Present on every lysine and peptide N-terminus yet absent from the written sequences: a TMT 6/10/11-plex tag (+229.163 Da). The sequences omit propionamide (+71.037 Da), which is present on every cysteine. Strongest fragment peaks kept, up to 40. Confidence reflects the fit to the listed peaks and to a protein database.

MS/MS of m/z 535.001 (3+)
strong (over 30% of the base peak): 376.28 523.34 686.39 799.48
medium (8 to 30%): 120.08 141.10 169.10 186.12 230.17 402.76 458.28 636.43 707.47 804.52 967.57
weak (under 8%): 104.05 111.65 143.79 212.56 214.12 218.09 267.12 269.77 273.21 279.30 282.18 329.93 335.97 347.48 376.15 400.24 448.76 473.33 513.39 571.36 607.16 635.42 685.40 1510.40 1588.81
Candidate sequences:
  DIIDLPALFK (confidence 0.99)
Elemental formula: C71[13C]8H129N13[15N]2O19
Calculated mass: 1601.9798 Da
Explained intensity: 84%
Backbone bonds with an ion: 8 of 9
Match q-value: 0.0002
Order not shown by the fragments: D1-I2
Labelled peaks: [(376.28, "y1"), (523.34, "y2"), (636.43, "y3"), (707.47, "y4"), (804.52, "y5"), (402.76, "y5²⁺"), (458.28, "b2"), (571.36, "b3"), (686.39, "b4"), (799.48, "b5"), (967.57, "b7"), (141.10, "int(PA-CO)"), (169.10, "int(PA)"), (282.18, "int(LPA)"), (120.08, "F immonium"), (230.17, "intact tag")]

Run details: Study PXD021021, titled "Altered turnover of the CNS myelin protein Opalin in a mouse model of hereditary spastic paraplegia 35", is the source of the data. Biological source: Mus musculus. Conditions of this sample: material: brain myelin; mixed conditions: wild type and FA2H knockout at 6, 13 and 17 months. Proteins were digested with trypsin. Instrument of acquisition: LTQ Orbitrap Velos. Multiply charged fragments may be listed at their singly charged m/z, since the data were charge-deconvoluted.